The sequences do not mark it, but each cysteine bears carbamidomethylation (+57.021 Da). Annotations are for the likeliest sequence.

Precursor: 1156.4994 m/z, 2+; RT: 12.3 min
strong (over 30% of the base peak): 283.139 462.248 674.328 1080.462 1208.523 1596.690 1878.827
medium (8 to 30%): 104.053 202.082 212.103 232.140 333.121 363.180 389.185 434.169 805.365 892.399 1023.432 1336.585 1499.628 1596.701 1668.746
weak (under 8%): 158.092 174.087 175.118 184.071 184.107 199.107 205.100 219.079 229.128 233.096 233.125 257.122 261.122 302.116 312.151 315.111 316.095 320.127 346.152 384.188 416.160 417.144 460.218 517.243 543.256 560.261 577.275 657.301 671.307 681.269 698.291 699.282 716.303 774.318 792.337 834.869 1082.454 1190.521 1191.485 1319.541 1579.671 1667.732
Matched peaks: [(175.118, "y1 +R"), (232.140, "y2 +G"), (363.180, "y3 +M"), (462.248, "y4 +V"), (577.275, "y5 +D"), (674.328, "y6 +P"), (805.365, "y7 +M"), (892.399, "y8 +S"), (1023.432, "y9 +M"), (1080.462, "y10 +G"), (1208.523, "y11 +Q"), (1336.585, "y12 +Q"), (1499.628, "y13 +Y"), (1596.701, "y14 +P"), (1667.732, "y15 +A"), (1878.827, "y17 +PN"), (202.082, "b2 +NS"), (333.121, "b3 +M"), (434.169, "b4 +T"), (716.303, "b7 +PNA"), (158.092, "y1-NH3"), (346.152, "y3-NH3"), (657.301, "y6-NH3"), (1191.485, "y11-NH3"), (1319.541, "y12-NH3"), (1579.671, "y14-NH3"), (184.071, "b2-H2O"), (315.111, "b3-H2O"), (316.095, "b3-NH3"), (416.160, "b4-H2O"), (417.144, "b4-NH3"), (698.291, "b7-H2O"), (174.087, "a2"), (184.107, "internal-PN-CO"), (199.107, "internal-TP"), (205.100, "internal-MT-CO"), (212.103, "internal-PN"), (219.079, "internal-SM"), (229.128, "internal-QQ-CO"), (233.096, "internal-MT"), (257.122, "internal-QQ"), (261.122, "internal-PY"), (283.139, "internal-PNA"), (302.116, "internal-SMT-H2O"), (320.127, "internal-SMT"), (384.188, "internal-TPNA"), (460.218, "internal-APYQ"), (517.243, "internal-PYQQ"), (543.256, "internal-PNAPY"), (104.053, "imm M"), (1668.746, "y15 isotope")]
Leading candidate: NSMTPNAPYQQGMSMPDVMGR, 99%
PTMs: none
Monoisotopic mass: 2310.9854 Da
Precursor mass error: -0.5 ppm
Cleavages seen: 18 of 20
Order not fixed by the main ion series: N1-S2, P5-N6

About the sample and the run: Cleaved with trypsin. The mass spectrometer used for acquisition was Orbitrap Fusion Lumos.